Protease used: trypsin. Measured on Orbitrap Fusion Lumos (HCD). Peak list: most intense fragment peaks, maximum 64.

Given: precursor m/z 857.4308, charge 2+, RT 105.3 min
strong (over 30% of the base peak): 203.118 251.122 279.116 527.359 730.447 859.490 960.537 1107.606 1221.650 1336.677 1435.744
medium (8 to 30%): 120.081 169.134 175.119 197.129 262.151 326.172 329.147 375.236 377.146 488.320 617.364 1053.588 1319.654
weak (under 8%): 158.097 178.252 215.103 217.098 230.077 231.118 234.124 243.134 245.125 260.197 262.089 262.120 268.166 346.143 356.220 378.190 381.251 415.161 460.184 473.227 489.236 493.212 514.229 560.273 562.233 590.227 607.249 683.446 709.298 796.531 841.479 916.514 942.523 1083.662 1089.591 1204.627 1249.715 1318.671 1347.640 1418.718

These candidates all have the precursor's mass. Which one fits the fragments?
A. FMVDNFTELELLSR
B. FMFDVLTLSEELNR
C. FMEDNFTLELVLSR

Candidate A. Looking at matched b and y ions, we get 16 for A, 3 for B and 5 for C.

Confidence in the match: 0.99
Peak annotations: 120.081 is imm. F | 175.119 is y1 | 215.103 is internal-VD | 230.077 is internal-DN | 231.118 is internal-MV | 234.124 is internal-NF-CO | 243.134 is internal-EL | 245.125 is y2-NH3 | 251.122 is a2 | 262.120 is internal-NF | 262.151 is y2 | 279.116 is b2 | 329.147 is internal-VDN | 346.143 is internal-MVD | 356.220 is internal-LEL | 375.236 is y3 | 377.146 is internal-DNF | 378.190 is b3 | 460.184 is internal-MVDN | 473.227 is internal-TELE | 488.320 is y4 | 493.212 is b4 | 590.227 is b5-NH3 | 607.249 is b5 | 617.364 is y5 | 730.447 is y6 | 841.479 is y7-H2O | 859.490 is y7 | 942.523 is y8-H2O | 960.537 is y8 | 1089.591 is y9-H2O | 1107.606 is y9 | 1204.627 is y10-NH3 | 1221.650 is y10 | 1318.671 is y11-H2O | 1319.654 is y11-NH3 | 1336.677 is y11 | 1418.718 is y12-NH3 | 1435.744 is y12